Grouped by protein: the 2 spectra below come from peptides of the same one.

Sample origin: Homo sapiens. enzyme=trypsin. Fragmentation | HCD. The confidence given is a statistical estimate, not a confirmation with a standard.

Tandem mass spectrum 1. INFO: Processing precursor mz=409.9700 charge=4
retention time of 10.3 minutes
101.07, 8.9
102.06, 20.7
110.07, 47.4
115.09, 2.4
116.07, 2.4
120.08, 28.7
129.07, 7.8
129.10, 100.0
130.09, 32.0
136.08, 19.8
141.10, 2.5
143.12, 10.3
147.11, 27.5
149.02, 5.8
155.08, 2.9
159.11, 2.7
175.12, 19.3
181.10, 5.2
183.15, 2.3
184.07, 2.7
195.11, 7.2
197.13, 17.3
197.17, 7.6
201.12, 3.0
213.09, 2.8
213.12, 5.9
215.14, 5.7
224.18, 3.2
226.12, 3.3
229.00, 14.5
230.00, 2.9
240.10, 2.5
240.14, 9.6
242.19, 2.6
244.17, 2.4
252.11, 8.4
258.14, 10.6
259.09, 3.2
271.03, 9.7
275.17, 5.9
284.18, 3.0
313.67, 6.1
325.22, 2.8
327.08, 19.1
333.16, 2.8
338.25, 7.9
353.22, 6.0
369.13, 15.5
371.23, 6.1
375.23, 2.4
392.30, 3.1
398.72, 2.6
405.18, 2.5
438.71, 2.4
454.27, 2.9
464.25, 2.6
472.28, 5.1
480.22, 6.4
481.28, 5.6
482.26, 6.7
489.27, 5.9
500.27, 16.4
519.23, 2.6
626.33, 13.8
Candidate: KIEEINNGLHNVEK 0.99
Annotation:
102.06,E immonium
110.07,H immonium
129.10,y1-H2O+
130.09,y1-NH3+
147.11,y1+
224.18,b2-H2O+
242.19,b2+
258.14,y2-H2O+
313.67,y5++
353.22,b3-H2O+
371.23,b3+
398.72,y7++
480.22,int HNVE
482.26,b4-H2O+
489.27,y4+
500.27,b4+
626.33,y5+

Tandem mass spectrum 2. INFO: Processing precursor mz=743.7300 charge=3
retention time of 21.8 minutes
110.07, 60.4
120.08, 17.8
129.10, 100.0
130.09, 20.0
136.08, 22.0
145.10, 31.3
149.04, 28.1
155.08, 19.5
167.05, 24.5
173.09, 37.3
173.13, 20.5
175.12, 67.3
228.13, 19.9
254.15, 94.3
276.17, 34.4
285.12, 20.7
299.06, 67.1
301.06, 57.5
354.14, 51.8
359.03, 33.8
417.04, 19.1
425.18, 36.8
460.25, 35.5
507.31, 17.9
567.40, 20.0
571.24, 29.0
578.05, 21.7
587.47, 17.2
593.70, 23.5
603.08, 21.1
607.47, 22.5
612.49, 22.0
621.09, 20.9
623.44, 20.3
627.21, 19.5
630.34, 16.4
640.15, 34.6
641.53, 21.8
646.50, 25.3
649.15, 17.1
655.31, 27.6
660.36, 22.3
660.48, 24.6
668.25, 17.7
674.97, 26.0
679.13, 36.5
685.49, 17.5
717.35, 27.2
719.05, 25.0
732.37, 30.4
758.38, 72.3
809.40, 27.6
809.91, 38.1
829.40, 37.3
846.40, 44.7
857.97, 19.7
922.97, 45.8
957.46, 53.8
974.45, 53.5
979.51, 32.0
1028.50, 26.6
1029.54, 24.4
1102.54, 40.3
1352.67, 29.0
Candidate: ATVLNLHQHLKQEQEGVER 0.99
Annotation:
110.07,H immonium
145.10,a2+
155.08,b2-H2O+
173.09,b2+
175.12,y1+
254.15,b3-H2O+
460.25,y4+
507.31,int QHLK
717.35,y6+
732.37,y12-NH3++
809.40,y13++
809.91,y13++ 13C
846.40,y7+
922.97,y15++
974.45,y8+
979.51,y16++
1102.54,y9+
1352.67,y11+

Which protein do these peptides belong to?
Nesprin-2 (SYNE2, Q8WXH0).